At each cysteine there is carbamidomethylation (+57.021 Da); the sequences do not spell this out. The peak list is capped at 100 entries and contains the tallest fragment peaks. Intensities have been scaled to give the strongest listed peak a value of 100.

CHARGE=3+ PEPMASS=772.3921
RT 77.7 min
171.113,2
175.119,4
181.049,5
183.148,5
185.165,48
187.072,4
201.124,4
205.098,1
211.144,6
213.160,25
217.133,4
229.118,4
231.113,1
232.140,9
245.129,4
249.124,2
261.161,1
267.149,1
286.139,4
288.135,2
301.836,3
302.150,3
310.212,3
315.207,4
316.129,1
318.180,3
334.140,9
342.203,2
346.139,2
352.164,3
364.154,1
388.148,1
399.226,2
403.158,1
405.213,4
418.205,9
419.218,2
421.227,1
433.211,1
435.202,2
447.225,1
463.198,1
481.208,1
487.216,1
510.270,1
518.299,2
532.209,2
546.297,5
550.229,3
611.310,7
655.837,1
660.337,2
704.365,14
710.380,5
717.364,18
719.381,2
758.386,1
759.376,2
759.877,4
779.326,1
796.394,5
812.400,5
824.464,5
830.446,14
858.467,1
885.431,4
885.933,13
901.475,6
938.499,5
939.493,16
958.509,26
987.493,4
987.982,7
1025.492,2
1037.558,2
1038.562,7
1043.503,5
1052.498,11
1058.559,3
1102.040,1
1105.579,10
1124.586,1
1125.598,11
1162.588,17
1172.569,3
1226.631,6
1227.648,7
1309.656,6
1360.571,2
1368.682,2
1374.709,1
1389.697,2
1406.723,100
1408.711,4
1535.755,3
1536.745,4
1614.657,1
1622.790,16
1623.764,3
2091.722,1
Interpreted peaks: {"175.12": "y1 +R", "232.14": "y2 +G", "418.21": "y4 +GE", "660.34": "y6 +NK", "717.36": "y7 +G", "830.45": "y8 +L", "901.48": "y9 +A", "958.51": "y10 +G", "1105.58": "y11 +F", "1162.59": "y12 +G", "1309.66": "y13 +F", "1406.72": "y14 +P", "1535.76": "y15 +E", "1622.79": "y16 +S", "885.43": "y17^2 +F", "987.49": "y19^2 +GF", "213.16": "b2 +IV", "342.20": "b3 +E", "399.23": "b4 +G", "546.30": "b5 +F", "1389.70": "y14-NH3", "759.38": "y15-H2O^2", "759.88": "y15-NH3^2", "1043.50": "y20-NH3^2", "185.17": "a2", "518.30": "a5", "187.07": "int. EG", "201.12": "int. VE-CO", "205.10": "int. GF", "217.13": "int. PF-CO", "229.12": "int. VE", "245.13": "int. PF", "286.14": "int. VEG", "302.15": "int. PFG", "316.13": "int. EGF-H2O", "334.14": "int. EGF", "352.16": "int. GFF", "433.21": "int. VEGF", "481.21": "int. EGFF", "1536.75": "y15 13C"}
Possible peptides:
1. IVEGFFSEPFGFGALGNKGEGR: 90%
Calculated mass: 2314.1382 Da
Precursor mass error: +7.0 ppm
Bonds covered: 18 of 21
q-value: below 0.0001
From protein: Uncharacterized protein (SMACR_08181, A0A8S8ZHA7)
Position in protein: 856-877
Observed mass: 2314.154 Da
Probably co-isolated: GLFTSVDLVTAYTR [z=2] - b2 171.11, b3 318.18, y4 510.27, y5 611.31, y6 710.38, y8 938.50, y9 1037.56

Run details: Source organism: Sordaria macrospora. Conditions of this sample: strain: R19027 (wild type); genotype: wild type; genome: PRJNA391581; material: mycelium; time: 7 days; medium: BMM liquid medium; method: trypsin digestion, pH 8. The digest was prepared with trypsin.